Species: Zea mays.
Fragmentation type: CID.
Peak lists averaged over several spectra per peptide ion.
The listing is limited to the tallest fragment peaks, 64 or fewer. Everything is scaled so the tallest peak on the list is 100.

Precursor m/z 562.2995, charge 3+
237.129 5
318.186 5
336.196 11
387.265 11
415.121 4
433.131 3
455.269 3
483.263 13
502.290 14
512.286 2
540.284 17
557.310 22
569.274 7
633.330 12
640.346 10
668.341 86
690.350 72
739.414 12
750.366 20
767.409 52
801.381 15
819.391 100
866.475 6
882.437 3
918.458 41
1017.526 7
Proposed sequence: HVVFGQVVEGMDIVR (almost certain, 99%)
Monoisotopic mass: 1683.8767 Da | Cleavages seen: 11 of 14
Peak assignments:
237.129 5 b2+
318.186 5 b3-H2O+
336.196 11 b3+
387.265 11 y3+
415.121 4 unassigned
433.131 3 int EGMD
455.269 3 a4+
483.263 13 b4+
502.290 14 y4+
512.286 2 a5+
540.284 17 b5+
557.310 22 unassigned
569.274 7 unassigned
633.330 12 y5+
640.346 10 a6+
668.341 86 b6+
690.350 72 y6+
739.414 12 a7+
750.366 20 unassigned
767.409 52 b7+
801.381 15 y7-H2O+
819.391 100 y7+
866.475 6 b8+
882.437 3 unassigned
918.458 41 y8+
1017.526 7 y9+